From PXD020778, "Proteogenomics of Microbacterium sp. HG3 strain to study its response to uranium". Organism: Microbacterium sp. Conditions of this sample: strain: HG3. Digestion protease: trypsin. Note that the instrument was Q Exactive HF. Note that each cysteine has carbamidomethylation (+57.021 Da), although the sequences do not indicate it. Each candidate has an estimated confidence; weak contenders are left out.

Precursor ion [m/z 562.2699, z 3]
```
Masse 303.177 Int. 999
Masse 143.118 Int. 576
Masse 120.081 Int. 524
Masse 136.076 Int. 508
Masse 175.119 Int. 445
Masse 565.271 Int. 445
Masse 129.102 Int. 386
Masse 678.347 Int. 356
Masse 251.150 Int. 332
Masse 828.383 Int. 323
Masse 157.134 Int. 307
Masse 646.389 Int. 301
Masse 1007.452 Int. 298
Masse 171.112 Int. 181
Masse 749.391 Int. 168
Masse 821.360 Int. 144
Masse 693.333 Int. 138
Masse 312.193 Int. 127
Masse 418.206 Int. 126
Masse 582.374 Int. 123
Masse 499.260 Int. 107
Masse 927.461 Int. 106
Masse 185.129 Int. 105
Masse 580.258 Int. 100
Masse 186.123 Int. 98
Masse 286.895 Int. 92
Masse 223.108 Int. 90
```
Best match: RKDYDEEALFDQR 99%
PTMs: none
Formula: C72H109N21O26
Error: +1.5 ppm
Bond coverage: 6 of 12
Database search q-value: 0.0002
Residues the ladder does not order: R1-E7
Labelled peaks: 303.177 (y2); 120.081 (F immonium); 136.076 (Y immonium); 175.119 (y1); 565.271 (y4); 678.347 (y5); 157.134 (AL-CO internal); 1007.452 (b8); 749.391 (y6); 418.206 (y3); 185.129 (AL internal)